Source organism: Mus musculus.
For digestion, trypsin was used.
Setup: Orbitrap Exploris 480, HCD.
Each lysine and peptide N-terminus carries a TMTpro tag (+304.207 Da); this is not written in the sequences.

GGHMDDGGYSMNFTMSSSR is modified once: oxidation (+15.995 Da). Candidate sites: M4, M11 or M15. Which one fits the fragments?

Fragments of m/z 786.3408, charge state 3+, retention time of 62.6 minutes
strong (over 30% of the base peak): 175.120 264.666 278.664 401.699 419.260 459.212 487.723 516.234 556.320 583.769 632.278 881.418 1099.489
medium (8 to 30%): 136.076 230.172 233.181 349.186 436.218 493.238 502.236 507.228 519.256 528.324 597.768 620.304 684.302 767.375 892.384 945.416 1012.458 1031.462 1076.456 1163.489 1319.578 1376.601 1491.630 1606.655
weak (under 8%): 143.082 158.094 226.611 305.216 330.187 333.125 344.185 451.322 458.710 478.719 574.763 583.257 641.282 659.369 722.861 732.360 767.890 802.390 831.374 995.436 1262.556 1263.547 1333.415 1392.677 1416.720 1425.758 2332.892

The ions y6 at 684.302, y7 at 831.374 and y8 at 945.416 fit M15 and not M11. M15 accounts for b5^2 at 401.699, b7^2 at 487.723 and b8^2 at 516.234, which M4 cannot do. Modification site M15, peptide GGHMDDGGYSMNFTM[Oxidation]SSSR.

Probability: 0.99
Ion assignments: 175.120 y1, 349.186 y3, 436.218 y4, 583.257 y5, 684.302 y6, 831.374 y7, 945.416 y8, 1076.456 y9, 1163.489 y10, 419.260 b2, 556.320 b3, 278.664 b3^2, 344.185 b4^2, 802.390 b5, 401.699 b5^2, 459.212 b6^2, 487.723 b7^2, 1031.462 b8, 516.234 b8^2, 597.768 b9^2, 641.282 b10^2, 158.094 y1-NH3, 519.256 y5-CH4SO, 620.304 y6-CH4SO, 767.375 y7-CH4SO, 881.418 y8-CH4SO, 1012.458 y9-CH4SO, 1099.489 y10-CH4SO, 1262.556 y11-CH4SO, 1319.578 y12-CH4SO, 1376.601 y13-CH4SO, 1491.630 y14-CH4SO, 1606.655 y15-CH4SO, 478.719 b7-H2O^2, 507.228 b8-H2O^2, 1263.547 b10-H2O, 632.278 b10-H2O^2, 528.324 a3, 333.125 int(SMN), 136.076 Imm-Y, 305.216 tag ion